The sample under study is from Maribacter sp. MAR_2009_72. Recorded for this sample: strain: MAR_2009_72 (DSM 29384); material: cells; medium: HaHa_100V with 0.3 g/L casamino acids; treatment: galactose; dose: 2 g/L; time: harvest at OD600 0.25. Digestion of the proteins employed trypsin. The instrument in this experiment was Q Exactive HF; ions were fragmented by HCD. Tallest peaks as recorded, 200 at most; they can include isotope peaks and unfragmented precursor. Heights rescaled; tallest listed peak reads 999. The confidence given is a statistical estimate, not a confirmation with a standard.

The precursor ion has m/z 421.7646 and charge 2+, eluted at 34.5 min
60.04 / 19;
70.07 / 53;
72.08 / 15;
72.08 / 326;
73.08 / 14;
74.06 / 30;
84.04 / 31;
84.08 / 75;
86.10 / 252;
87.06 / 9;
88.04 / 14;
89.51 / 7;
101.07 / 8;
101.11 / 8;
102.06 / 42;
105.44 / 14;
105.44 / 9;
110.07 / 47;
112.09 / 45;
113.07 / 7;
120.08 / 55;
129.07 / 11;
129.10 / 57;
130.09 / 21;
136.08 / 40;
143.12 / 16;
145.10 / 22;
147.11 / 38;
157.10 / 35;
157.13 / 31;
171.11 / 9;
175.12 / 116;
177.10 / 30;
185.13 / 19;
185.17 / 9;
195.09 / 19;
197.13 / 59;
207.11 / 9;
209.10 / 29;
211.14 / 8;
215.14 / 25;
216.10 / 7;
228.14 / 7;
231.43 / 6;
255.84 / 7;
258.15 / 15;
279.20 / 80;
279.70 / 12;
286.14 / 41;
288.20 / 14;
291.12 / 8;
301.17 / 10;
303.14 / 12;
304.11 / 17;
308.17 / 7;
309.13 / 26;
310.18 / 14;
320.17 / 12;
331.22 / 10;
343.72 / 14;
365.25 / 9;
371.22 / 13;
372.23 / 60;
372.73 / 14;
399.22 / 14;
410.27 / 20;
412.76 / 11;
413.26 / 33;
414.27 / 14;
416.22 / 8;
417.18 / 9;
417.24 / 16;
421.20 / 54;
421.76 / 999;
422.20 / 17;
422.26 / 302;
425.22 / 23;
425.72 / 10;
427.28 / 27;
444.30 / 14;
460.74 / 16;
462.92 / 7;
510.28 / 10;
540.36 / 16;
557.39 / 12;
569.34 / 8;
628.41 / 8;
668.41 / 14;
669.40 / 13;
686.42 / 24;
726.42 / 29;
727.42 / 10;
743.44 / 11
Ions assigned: 72.08 [immonium V] | 73.08 [immonium V isotope] | 84.04 [immonium E-H2O] | 86.10 [immonium L/I] | 102.06 [immonium E] | 112.09 [immonium R-NH3] | 129.10 [a2+] | 157.10 [b2+] | 175.12 [y1+] | 258.15 [a3+] | 279.20 [y4++] | 279.70 [y4++ isotope] | 286.14 [b3+] | 331.22 [y2+] | 343.72 [y5++] | 372.23 [y6++] | 372.73 [y6++ isotope] | 399.22 [b4+] | 412.76 [p-H2O++] | 421.76 [p++] | 422.26 [p++ isotope] | 427.28 [y3-NH3+] | 444.30 [y3+] | 540.36 [y4-NH3+] | 557.39 [y4+] | 668.41 [b6+] | 726.42 [y6-NH3+]
Best match: VGEILRR, 99%
Modifications: none
Chemical formula: C36H67N13O10
Monoisotopic mass: 841.5134 Da
Error: +1.5 ppm
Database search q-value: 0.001
Neutral mass: 841.515 Da
Cleavage: one end was not made by the enzyme
Order taken from the database: none